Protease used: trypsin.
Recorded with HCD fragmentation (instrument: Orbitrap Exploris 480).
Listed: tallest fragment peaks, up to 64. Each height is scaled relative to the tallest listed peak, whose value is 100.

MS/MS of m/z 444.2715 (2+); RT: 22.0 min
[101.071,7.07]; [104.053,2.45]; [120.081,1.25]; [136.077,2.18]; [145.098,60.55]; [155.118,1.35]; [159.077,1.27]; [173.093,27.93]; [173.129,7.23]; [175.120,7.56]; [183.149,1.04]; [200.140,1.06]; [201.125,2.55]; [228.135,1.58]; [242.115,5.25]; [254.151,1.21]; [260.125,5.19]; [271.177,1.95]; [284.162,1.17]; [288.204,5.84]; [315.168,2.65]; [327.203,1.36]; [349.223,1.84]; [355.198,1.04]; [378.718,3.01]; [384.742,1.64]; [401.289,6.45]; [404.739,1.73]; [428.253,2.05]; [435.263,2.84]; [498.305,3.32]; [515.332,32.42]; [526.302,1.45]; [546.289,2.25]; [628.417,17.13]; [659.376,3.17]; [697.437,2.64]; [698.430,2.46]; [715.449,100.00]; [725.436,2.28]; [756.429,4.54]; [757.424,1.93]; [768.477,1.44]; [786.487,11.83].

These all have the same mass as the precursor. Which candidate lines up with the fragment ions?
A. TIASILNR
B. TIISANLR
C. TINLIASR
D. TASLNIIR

D
b and y ions matched to peaks: 3 for A, 3 for B, 2 for C and 9 for D.

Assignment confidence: confident
What each peak is:
145.098	a2
159.077	AS internal
173.093	b2
173.129	SL-28 internal
175.120	y1
200.140	LN-28 internal
201.125	SL internal
228.135	LN internal
242.115	b3-18
260.125	b3
271.177	y2-17
288.204	y2
315.168	SLN internal
349.223	y6-18(2+)
355.198	b4-18
384.742	y7-18(2+)
401.289	y3
428.253	SLNI internal
435.263	precursor-18(2+)
498.305	y4-17
515.332	y4
628.417	y5
697.437	y6-18
715.449	y6
768.477	y7-18
786.487	y7